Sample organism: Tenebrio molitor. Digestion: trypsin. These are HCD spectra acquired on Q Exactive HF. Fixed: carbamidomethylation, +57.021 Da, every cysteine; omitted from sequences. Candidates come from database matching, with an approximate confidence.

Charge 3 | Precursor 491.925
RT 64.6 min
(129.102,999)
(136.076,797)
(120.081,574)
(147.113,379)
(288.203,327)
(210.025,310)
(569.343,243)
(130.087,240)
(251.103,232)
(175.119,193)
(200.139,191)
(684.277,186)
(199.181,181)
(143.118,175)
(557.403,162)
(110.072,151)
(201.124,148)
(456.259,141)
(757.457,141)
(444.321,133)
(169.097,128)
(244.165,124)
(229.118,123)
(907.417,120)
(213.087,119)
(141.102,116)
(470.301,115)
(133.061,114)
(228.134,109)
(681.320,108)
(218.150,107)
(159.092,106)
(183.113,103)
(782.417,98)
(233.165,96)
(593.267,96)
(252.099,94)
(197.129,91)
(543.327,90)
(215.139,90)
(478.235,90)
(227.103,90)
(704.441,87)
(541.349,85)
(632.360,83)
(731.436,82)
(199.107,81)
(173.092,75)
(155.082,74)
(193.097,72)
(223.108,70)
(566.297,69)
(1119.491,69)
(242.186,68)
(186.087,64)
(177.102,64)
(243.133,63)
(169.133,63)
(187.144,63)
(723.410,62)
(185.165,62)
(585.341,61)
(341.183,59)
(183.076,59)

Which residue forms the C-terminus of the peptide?
Arginine, R.

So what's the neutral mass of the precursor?
1472.753 Da, from (m/z − 1.00728) × 3.

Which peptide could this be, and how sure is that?
ILKPDPEDYDIR, 99%

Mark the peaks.
y1: 175.12
y2: 288.20
y4: 566.30
y5: 681.32
y7: 907.42
y9: 1119.49
b3-18^2+: 169.13
b4-17^2+: 218.15
a2: 199.18
internal KPD: 341.18
imm Y: 136.08